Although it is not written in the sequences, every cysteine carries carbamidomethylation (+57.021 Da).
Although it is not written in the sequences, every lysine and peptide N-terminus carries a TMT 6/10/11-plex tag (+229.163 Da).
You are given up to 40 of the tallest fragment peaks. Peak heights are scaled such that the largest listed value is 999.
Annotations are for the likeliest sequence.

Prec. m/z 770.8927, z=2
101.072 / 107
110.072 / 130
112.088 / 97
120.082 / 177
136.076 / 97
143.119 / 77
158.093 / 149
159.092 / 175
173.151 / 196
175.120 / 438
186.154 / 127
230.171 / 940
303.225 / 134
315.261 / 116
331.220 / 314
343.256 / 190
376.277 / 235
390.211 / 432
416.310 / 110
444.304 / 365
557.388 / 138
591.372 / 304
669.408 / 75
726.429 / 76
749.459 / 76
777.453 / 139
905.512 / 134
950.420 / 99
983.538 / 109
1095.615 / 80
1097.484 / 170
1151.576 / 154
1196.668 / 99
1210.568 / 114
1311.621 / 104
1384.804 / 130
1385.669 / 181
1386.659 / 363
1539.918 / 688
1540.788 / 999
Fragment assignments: 101.072 Q immonium, 112.088 R-NH3 immonium, 120.082 F immonium, 158.093 y1-NH3, 159.092 W immonium, 175.120 y1, 230.171 cleaved tag, 303.225 a1, 331.220 b1, 390.211 y3, 416.310 a2, 444.304 b2, 591.372 b3, 749.459 a4, 777.453 b4, 905.512 b5, 950.420 y7, 1097.484 y8, 1151.576 b7, 1210.568 y9, 1540.788 p
Putative peptide: TIFWQMDQSR
Confidence in the match: secure
Other candidates: none in contention
PTMs: only the fixed ones
Chemical formula: C66[13C]4H106N17[15N]O19S
Theoretical neutral mass: 1539.7707 Da
Precursor mass error: +0.1 ppm
Share of listed intensity explained: 64%
Backbone bonds with an ion: 7 of 9
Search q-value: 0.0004
From protein: ABC transporter substrate-binding protein (H16_A2642, Q0K8E7)
Residues: 287-296
Protein's organism: Cupriavidus necator
Observed mass: 1539.771 Da
Stretches of unproven order: M6-D7, Q8-S9

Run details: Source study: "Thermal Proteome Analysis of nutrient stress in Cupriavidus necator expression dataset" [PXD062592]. organism=Cupriavidus necator H16. Experimental condition: strain: H16; material: cells. Digested with trypsin. For these measurements the instrument was Q Exactive. The software merged each recognised isotope cluster into one peak at charge 1.